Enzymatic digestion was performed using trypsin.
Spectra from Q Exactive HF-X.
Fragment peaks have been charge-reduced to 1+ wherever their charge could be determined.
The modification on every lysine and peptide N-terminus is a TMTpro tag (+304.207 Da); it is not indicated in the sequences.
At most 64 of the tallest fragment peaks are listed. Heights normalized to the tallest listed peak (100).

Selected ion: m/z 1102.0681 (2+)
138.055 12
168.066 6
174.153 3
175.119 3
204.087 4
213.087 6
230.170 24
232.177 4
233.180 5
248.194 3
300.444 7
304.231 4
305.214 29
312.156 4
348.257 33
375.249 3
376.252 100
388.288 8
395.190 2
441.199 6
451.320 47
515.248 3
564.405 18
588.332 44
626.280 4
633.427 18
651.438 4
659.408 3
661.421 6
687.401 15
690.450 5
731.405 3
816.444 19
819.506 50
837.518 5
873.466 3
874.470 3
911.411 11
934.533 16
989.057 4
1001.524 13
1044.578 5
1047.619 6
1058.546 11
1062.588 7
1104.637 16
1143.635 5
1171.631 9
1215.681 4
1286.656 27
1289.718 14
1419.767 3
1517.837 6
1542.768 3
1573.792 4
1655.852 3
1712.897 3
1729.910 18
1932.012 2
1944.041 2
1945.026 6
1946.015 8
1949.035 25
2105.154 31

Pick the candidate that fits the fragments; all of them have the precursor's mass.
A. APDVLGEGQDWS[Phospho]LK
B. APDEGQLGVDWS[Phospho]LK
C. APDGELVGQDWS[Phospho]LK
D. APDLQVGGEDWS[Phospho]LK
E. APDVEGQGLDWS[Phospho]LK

Answer: E

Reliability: almost certain, 99%
Marked peaks: 213.087: int PD, 305.214: tag ion, 312.156: int PDV, 348.257: a1, 376.252: b1, 441.199: int PDVE, 451.320: y1, 564.405: y2, 588.332: b3, 626.280: int PDVEGQ, 633.427: y3-H3PO4, 659.408: a4, 687.401: b4, 731.405: y3, 816.444: b5, 819.506: y4-H3PO4, 873.466: b6, 874.470: b6 13C, 934.533: y5-H3PO4, 1001.524: b7, 1047.619: y6-H3PO4, 1058.546: b8, 1104.637: y7-H3PO4, 1143.635: a9, 1171.631: b9, 1286.656: b10, 1289.718: y9-H3PO4, 1517.837: y11-H3PO4, 1729.910: y13-H3PO4